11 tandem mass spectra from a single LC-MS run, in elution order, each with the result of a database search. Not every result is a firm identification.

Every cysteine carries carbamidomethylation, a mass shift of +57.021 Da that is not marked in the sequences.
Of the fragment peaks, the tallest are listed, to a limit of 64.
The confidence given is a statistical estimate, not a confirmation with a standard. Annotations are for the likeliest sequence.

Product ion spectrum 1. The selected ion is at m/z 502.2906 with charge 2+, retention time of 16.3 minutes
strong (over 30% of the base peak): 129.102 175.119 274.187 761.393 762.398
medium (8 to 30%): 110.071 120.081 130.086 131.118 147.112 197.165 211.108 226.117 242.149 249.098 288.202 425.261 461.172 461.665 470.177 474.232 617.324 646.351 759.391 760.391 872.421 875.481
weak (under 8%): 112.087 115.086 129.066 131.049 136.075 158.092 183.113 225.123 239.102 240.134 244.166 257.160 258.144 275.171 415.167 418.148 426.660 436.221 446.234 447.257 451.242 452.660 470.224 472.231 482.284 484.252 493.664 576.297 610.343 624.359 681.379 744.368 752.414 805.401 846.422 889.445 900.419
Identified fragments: [(147.112, "y1 +K"), (275.171, "y2 +Q"), (447.257, "y4 +TA"), (576.297, "y5 +E"), (762.398, "y7 +SV"), (875.481, "y8 +I"), (129.102, "y1-H2O"), (130.086, "y1-NH3"), (257.160, "y2-H2O"), (258.144, "y2-NH3")]
ID: KISVETAQK
Certainty: 0.90
Modified residues: none | Precursor mass error: -4.3 ppm

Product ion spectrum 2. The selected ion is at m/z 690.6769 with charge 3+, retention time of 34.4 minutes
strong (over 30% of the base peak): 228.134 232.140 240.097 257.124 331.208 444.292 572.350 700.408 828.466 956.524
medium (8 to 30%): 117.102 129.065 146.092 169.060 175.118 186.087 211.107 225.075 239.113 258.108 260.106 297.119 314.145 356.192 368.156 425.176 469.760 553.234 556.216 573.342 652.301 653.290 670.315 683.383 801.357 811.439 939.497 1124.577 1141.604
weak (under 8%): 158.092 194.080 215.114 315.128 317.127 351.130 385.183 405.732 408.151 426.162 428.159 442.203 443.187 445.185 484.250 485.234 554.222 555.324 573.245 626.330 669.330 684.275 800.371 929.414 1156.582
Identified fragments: [(175.118, "y1 +R"), (232.140, "y2 +G"), (331.208, "y3 +V"), (444.292, "y4 +I"), (572.350, "y5 +Q"), (700.408, "y6 +Q"), (828.466, "y7 +Q"), (956.524, "y8 +Q"), (1141.604, "y10 +GQ"), (228.134, "b2 +VQ"), (356.192, "b3 +Q"), (485.234, "b4 +Q(deam)"), (670.315, "b6 +GQ"), (801.357, "b7 +M"), (929.414, "b8 +Q"), (158.092, "y1-NH3"), (215.114, "y2-NH3"), (555.324, "y5-NH3"), (683.383, "y6-NH3"), (811.439, "y7-NH3"), (939.497, "y8-NH3"), (1124.577, "y10-NH3"), (211.107, "b2-NH3"), (652.301, "b6-H2O"), (653.290, "b6-NH3"), (186.087, "internal GQ"), (257.124, "internal QQ"), (258.108, "internal QQ(deam)"), (260.106, "internal QM"), (314.145, "internal QGQ"), (315.128, "internal QQ(deam)G"), (317.127, "internal GQM"), (385.183, "internal QQQ"), (442.203, "internal QGQQ"), (443.187, "internal QQQ(deam)G"), (445.185, "internal GQMQ")]
ID: VQQQ(deam)GQMQGQQQQQIVGR
Certainty: 0.45
Runners-up: VQQQGQ(deam)MQGQQQQQIVGR, probability 0.40; VQQQGQMQ(deam)GQQQQQIVGR, probability 0.10
Protein match: BnaC01g19310D protein (BnaC01g19310D, A0A078GVU3)

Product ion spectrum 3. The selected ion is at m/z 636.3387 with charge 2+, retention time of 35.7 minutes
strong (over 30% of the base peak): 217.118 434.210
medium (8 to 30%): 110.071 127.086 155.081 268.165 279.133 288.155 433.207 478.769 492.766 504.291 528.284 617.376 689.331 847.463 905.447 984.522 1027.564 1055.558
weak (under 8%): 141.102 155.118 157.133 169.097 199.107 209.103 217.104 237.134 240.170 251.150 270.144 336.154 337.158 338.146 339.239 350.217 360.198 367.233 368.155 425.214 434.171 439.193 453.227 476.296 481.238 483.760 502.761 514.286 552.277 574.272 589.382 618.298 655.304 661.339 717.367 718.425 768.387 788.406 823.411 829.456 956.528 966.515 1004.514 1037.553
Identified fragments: [(217.118, "y2 +PT"), (288.155, "y3 +A"), (425.214, "y4 +H"), (655.304, "y6 +TE"), (768.387, "y7 +I"), (905.447, "y8 +H"), (453.227, "y8++"), (1004.514, "y9 +V"), (502.761, "y9++"), (155.081, "b2 +GP"), (268.165, "b3 +I"), (367.233, "b4 +V"), (504.291, "b5 +H"), (617.376, "b6 +I"), (718.425, "b7 +T"), (847.463, "b8 +E"), (984.522, "b9 +H"), (492.766, "b9++"), (1055.558, "b10 +A"), (528.284, "b10++"), (199.107, "y2-H2O"), (270.144, "y3-H2O"), (829.456, "b8-H2O"), (966.515, "b9-H2O"), (483.760, "b9-H2O++"), (1037.553, "b10-H2O"), (127.086, "a2"), (240.170, "a3"), (339.239, "a4"), (476.296, "a5"), (589.382, "a6"), (956.528, "a9"), (1027.564, "a10"), (141.102, "internal AP-CO"), (169.097, "internal AP"), (209.103, "internal HA"), (237.134, "internal VH"), (251.150, "internal HI"), (338.146, "internal EHA"), (350.217, "internal IVH"), (368.155, "internal TEH"), (439.193, "internal TEHA"), (481.238, "internal HITE"), (110.071, "immonium H")]
ID: GPIVHITEHAPT
Certainty: 0.99
Modified residues: none | Precursor mass error: -3.3 ppm

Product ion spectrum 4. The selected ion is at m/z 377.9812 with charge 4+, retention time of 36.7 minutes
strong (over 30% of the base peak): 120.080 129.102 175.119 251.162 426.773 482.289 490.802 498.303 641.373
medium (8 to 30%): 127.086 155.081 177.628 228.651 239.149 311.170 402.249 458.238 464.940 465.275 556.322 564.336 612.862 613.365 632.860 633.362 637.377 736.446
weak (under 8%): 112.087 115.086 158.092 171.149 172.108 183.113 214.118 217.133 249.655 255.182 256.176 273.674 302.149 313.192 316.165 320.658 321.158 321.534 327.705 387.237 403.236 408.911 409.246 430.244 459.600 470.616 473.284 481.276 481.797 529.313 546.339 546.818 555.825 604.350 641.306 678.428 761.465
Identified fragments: [(175.119, "y1 +R"), (498.303, "y4 +PP(ox)L"), (249.655, "y4++"), (327.705, "y5++ +R"), (426.773, "y7++ +VV"), (490.802, "y8++ +Q"), (564.336, "y9++ +F"), (612.862, "y10++ +P"), (408.911, "y10+++"), (641.373, "y11++ +G"), (470.616, "y12+++ +K"), (529.313, "b5"), (158.092, "y1-NH3"), (481.276, "y4-NH3"), (637.377, "y5-NH3"), (736.446, "y6-NH3"), (482.289, "y8-NH3++"), (555.825, "y9-NH3++"), (604.350, "y10-NH3++"), (632.860, "y11-NH3++"), (183.113, "b4-NH3++"), (127.086, "internal GP-CO"), (155.081, "internal GP"), (256.176, "internal VR"), (302.149, "internal GPF"), (430.244, "internal KGPF"), (112.087, "immonium R-NH3"), (120.080, "immonium F"), (409.246, "y10+++ 13C"), (613.365, "y10++ 13C"), (633.362, "y11-NH3++ 13C")]
ID: VKGPFQVVRPP(ox)LR
Certainty: 0.35
Runners-up: VKGPFQVVRP(ox)PLR, probability 0.35

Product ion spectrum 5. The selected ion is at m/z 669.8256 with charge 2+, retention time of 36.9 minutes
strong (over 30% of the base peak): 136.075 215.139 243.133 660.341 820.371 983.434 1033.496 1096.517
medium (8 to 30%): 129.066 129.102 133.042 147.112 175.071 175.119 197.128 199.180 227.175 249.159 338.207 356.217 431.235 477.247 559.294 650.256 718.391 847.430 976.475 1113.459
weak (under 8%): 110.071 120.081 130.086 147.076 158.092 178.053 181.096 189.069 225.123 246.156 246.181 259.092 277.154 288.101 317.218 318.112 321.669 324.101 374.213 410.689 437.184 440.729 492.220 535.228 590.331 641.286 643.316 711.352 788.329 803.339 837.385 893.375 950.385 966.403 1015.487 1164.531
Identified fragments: [(175.119, "y1 +R"), (246.156, "y2 +A"), (374.213, "y3 +Q"), (431.235, "y4 +G"), (559.294, "y5 +Q"), (660.341, "y6 +T"), (820.371, "y7 +C"), (410.689, "y7++"), (983.434, "y8 +Y"), (492.220, "y8++"), (1096.517, "y9 +L"), (243.133, "b2 +EI"), (356.217, "b3 +L"), (1164.531, "b10"), (158.092, "y1-NH3"), (643.316, "y6-NH3"), (321.669, "y6-H2O++"), (803.339, "y7-NH3"), (966.403, "y8-NH3"), (225.123, "b2-H2O"), (338.207, "b3-H2O"), (215.139, "a2"), (199.180, "internal IL-CO"), (227.175, "internal IL"), (249.159, "internal LY-CO"), (277.154, "internal LY"), (324.101, "internal YC"), (437.184, "internal LYC"), (133.042, "immonium C(cam)"), (136.075, "immonium Y")]
ID: EILYCTQGQAR
Certainty: 0.99
Modified residues: only the fixed ones | Precursor mass error: -2.3 ppm

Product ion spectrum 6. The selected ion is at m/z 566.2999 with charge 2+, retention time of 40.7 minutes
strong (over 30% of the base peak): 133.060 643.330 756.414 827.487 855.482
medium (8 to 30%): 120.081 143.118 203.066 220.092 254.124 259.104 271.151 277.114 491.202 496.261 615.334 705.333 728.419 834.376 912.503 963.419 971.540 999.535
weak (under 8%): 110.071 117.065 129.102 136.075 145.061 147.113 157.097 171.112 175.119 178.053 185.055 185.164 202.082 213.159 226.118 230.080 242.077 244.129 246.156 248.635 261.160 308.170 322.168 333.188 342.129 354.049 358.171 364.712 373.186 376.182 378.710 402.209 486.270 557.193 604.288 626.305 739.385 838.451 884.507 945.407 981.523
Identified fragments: [(133.060, "y1 +N"), (220.092, "y2 +S"), (277.114, "y3 +G"), (376.182, "y4 +V"), (271.151, "b2 +NR"), (496.261, "b4 +PQ"), (643.330, "b5 +F"), (322.168, "b5++"), (756.414, "b6 +L"), (378.710, "b6++"), (855.482, "b7 +V"), (912.503, "b8 +G"), (999.535, "b9 +S"), (202.082, "y2-H2O"), (203.066, "y2-NH3"), (259.104, "y3-H2O"), (358.171, "y4-H2O"), (254.124, "b2-NH3"), (626.305, "b5-NH3"), (739.385, "b6-NH3"), (838.451, "b7-NH3"), (981.523, "b9-H2O"), (615.334, "a5"), (728.419, "a6"), (827.487, "a7"), (884.507, "a8"), (971.540, "a9"), (117.065, "internal GS-CO"), (129.102, "internal VG-CO"), (145.061, "internal GS"), (157.097, "internal VG"), (185.164, "internal LV-CO"), (213.159, "internal LV"), (226.118, "internal PQ"), (244.129, "internal VGS"), (261.160, "internal FL"), (373.186, "internal PQF"), (486.270, "internal PQFL"), (120.081, "immonium F")]
ID: NRPQFLVGSN
Certainty: 0.99
Modified residues: none | Precursor mass error: +1.8 ppm

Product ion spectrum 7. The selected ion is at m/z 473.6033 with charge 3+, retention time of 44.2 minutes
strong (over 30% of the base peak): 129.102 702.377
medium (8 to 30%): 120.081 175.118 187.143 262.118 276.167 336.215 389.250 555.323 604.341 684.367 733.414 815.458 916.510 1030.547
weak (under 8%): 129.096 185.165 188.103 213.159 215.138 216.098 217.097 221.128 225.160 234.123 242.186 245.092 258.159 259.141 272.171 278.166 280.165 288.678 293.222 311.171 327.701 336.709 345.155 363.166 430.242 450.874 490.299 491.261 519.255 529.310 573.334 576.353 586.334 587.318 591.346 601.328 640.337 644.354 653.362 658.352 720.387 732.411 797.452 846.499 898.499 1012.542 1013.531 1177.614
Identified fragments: nothing assigned
ID: no peptide assigned

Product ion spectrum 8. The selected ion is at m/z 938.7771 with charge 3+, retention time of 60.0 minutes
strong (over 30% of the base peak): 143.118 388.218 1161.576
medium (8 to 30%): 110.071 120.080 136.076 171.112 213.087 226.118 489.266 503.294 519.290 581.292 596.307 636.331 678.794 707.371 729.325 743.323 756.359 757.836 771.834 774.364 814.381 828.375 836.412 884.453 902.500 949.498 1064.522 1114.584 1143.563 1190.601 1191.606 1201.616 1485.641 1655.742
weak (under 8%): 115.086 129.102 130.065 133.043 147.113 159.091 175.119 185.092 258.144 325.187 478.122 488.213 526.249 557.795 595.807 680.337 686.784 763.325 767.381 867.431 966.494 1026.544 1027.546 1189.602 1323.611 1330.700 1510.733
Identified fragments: [(175.119, "y1 +R"), (503.294, "y4 +TIN"), (902.500, "y8"), (1114.584, "y10 +PN(deam)"), (557.795, "y10++"), (1201.616, "y11 +S"), (1485.641, "b13"), (120.080, "immonium F")]
ID: ATTFN(deam)VFESQPDFQSPN(deam)GQTITINR
Certainty: 0.50
Runners-up: ATTFNVFESQ(deam)PDFQSPN(deam)GQTITINR, probability 0.15

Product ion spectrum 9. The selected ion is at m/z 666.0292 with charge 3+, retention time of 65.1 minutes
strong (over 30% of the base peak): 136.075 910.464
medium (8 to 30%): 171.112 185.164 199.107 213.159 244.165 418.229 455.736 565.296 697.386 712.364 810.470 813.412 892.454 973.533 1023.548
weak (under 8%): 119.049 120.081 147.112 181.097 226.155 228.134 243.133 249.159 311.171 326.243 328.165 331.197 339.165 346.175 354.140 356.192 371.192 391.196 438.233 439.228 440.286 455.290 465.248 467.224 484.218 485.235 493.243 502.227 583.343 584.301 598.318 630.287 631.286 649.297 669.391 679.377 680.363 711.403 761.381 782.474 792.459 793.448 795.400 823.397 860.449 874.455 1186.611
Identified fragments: [(147.112, "y1 +K"), (244.165, "y2 +P"), (331.197, "y3 +S"), (418.229, "y4 +S"), (565.296, "y5 +F"), (712.364, "y6 +F"), (813.412, "y7 +T"), (910.464, "y8 +P"), (455.736, "y8++"), (1023.548, "y9 +L"), (1186.611, "y10 +Y"), (213.159, "b2 +LV"), (326.243, "b3 +I"), (455.290, "b4 +E"), (583.343, "b5 +Q"), (697.386, "b7 +GG"), (810.470, "b8 +L"), (973.533, "b9 +Y"), (226.155, "y2-H2O"), (795.400, "y7-H2O"), (679.377, "b7-H2O"), (680.363, "b7-NH3"), (792.459, "b8-H2O"), (793.448, "b8-NH3"), (185.164, "a2"), (669.391, "a7"), (782.474, "a8"), (171.112, "internal GL"), (181.097, "internal PT-H2O"), (199.107, "internal PT"), (228.134, "internal GGL"), (243.133, "internal IE"), (328.165, "internal PTF-H2O"), (346.175, "internal PTF"), (356.192, "internal QGGL"), (371.192, "internal IEQ"), (391.196, "internal GGLY"), (493.243, "internal PTFF"), (120.081, "immonium F"), (136.075, "immonium Y")]
ID: LVIEQGGLYLPTFFSSPK
Certainty: 0.50
Runners-up: VIIEQGGLYLPTFFSSPK, probability 0.40

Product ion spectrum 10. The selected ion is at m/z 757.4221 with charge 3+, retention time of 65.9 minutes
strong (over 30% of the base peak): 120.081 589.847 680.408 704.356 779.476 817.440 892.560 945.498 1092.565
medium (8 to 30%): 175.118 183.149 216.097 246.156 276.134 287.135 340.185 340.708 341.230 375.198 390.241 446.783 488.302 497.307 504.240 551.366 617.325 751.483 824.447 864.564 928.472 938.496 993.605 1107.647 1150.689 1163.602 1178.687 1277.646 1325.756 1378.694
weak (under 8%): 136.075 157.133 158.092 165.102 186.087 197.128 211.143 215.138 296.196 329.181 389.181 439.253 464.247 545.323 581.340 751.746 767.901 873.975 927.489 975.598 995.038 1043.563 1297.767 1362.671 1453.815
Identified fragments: [(175.118, "y1 +R"), (246.156, "y2 +A"), (375.198, "y3 +E"), (504.240, "y4 +E"), (617.325, "y5 +L"), (704.356, "y6 +S"), (817.440, "y7 +I"), (945.498, "y8 +Q"), (1092.565, "y9 +F"), (1163.602, "y10 +A"), (1277.646, "y11 +N"), (1378.694, "y12 +T"), (341.230, "b3 +RAL"), (551.366, "b5 +PL"), (680.408, "b6 +E"), (340.708, "b6++"), (779.476, "b7 +V"), (390.241, "b7++"), (892.560, "b8 +I"), (446.783, "b8++"), (993.605, "b9 +T"), (497.307, "b9++"), (1107.647, "b10 +N"), (1178.687, "b11 +A"), (589.847, "b11++"), (1325.756, "b12 +F"), (1453.815, "b13 +Q"), (158.092, "y1-NH3"), (927.489, "y8-H2O"), (928.472, "y8-NH3"), (464.247, "y8-H2O++"), (975.598, "b9-H2O"), (488.302, "b9-H2O++"), (545.323, "b10-H2O++"), (751.483, "a7"), (864.564, "a8"), (1150.689, "a11"), (1297.767, "a12"), (751.746, "precursor-NH3+++"), (183.149, "internal LP-CO"), (186.087, "internal NA"), (197.128, "internal IT-H2O"), (211.143, "internal LP"), (215.138, "internal IT"), (216.097, "internal TN"), (276.134, "internal FQ"), (287.135, "internal TNA"), (329.181, "internal ITN"), (340.185, "internal PLE"), (439.253, "internal PLEV"), (120.081, "immonium F")]
ID: RALPLEVITNAFQISLEEAR
Certainty: 0.50
Runners-up: RALPLEVLTNAFQISLEEAR, probability 0.50

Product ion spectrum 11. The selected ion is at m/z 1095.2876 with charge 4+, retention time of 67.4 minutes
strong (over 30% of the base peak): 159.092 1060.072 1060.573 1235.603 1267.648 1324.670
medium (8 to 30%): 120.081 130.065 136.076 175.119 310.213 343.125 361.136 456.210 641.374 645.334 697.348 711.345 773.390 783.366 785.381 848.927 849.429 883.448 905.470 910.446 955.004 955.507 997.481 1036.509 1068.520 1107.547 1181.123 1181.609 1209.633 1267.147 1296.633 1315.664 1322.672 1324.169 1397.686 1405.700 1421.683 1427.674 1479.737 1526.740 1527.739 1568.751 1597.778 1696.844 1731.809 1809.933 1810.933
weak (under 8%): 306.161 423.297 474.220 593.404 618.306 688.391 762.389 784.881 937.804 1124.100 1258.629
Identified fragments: [(175.119, "y1 +R"), (645.334, "y5"), (773.390, "y6 +Q"), (910.446, "y7 +H"), (997.481, "y8 +S"), (1068.520, "y9 +A"), (1181.609, "y10 +L"), (1296.633, "y11 +D"), (1427.674, "y12 +M"), (1526.740, "y13 +V"), (1597.778, "y14 +A"), (1696.844, "y15 +V"), (848.927, "y15++"), (1809.933, "y16 +I"), (905.470, "y16++"), (955.004, "y17++ +V"), (1060.072, "y19++ +PL"), (1124.100, "y20++ +Q"), (1181.123, "y21++ +N"), (1209.633, "y22++ +G"), (1267.147, "y23++ +N(deam)"), (1324.169, "y24++ +N"), (1405.700, "y25++ +Y"), (361.136, "b4"), (474.220, "b5 +I"), (783.366, "b8 +ATH"), (1036.509, "b11 +PGV"), (1107.547, "b12 +A"), (1235.603, "b13 +Q"), (618.306, "b13++"), (1421.683, "b14 +W"), (711.345, "b14++"), (1568.751, "b15 +F"), (784.881, "b15++"), (1731.809, "b16 +Y"), (1258.629, "y23-NH3++"), (1315.664, "y24-NH3++"), (343.125, "b4-H2O"), (456.210, "b5-H2O"), (310.213, "internal PLV"), (423.297, "internal PLVI"), (593.404, "internal PLVIVA"), (120.081, "immonium F"), (136.076, "immonium Y"), (159.092, "immonium W"), (785.381, "b15++ 13C"), (849.429, "y15++ 13C"), (955.507, "y17++ 13C"), (1060.573, "y19++ 13C"), (1267.648, "y23++ 13C"), (1324.670, "y24++ 13C"), (1527.739, "y13 13C"), (1810.933, "y16 13C")]
ID: SGDTIATHPGVAQWFYNN(deam)GNQPLVIVAVMDLASHQNQLDR
Certainty: 0.95
Modified residues: deamidation on N18 | Precursor mass error: -0.5 ppm

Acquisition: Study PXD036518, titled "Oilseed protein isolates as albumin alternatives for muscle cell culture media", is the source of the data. Sample details: organism: Brassica napus; material: rapeseed protein isolate; extract: alkaline extraction, acid precipitation, soluble at pH 7.2, ultrafiltration 3 kDa. Peptides were produced with trypsin as the protease. Instrument = Orbitrap Exploris 480; fragmentation = HCD.